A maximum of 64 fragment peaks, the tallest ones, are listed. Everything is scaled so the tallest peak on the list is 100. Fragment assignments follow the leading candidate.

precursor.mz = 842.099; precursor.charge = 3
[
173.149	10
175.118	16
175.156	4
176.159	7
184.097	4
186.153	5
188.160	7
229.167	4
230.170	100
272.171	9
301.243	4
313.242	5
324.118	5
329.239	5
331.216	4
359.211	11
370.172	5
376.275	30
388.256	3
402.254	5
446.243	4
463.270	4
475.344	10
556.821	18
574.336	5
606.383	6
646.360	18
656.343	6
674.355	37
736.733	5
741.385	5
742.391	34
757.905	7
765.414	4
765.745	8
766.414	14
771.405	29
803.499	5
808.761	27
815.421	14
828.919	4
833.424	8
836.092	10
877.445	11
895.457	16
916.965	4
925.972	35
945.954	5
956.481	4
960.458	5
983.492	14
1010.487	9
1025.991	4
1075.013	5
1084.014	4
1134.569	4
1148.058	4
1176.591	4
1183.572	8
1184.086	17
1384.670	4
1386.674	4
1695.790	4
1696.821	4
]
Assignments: 230.17: cleaved tag | 331.22: a1 | 359.21: b1 | 376.28: y1 | 446.24: b2 | 475.34: y2 | 606.38: y3 | 646.36: a3 | 656.34: b3-H2O | 674.36: b3 | 757.91: b9++ | 766.41: y4 | 771.41: b4 | 815.42: b10++ | 828.92: y10++ | 836.09: precursor-H2O+++ | 877.45: y11++ | 895.46: y5 | 916.97: y12-H2O++ | 925.97: y12++ | 983.49: b6 | 1010.49: y6 | 1075.01: b14++
Shortlist:
  [TMT6plex]-ESK[Succinyl]PPDSSK[TMT6plex]DEC[Carbamidomethyl]MVK[TMT6plex] (90%)
Modified residues: a TMT 6/10/11-plex tag on the N-terminus, succinylation on K3, a TMT 6/10/11-plex tag on K9, carbamidomethylation on C12 and a TMT 6/10/11-plex tag on K15
Explained intensity: 57%
From protein: Serotransferrin (TF, Q29443)
Organism: Bos taurus
Order not fixed by the main ion series: S7-K9

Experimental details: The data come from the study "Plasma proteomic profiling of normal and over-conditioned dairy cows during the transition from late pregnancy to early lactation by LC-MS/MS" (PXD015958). Sample organism: Bos taurus. Conditions of this sample: strain: Holstein; material: blood plasma. The digesting enzyme was trypsin. Measured on Q Exactive Plus.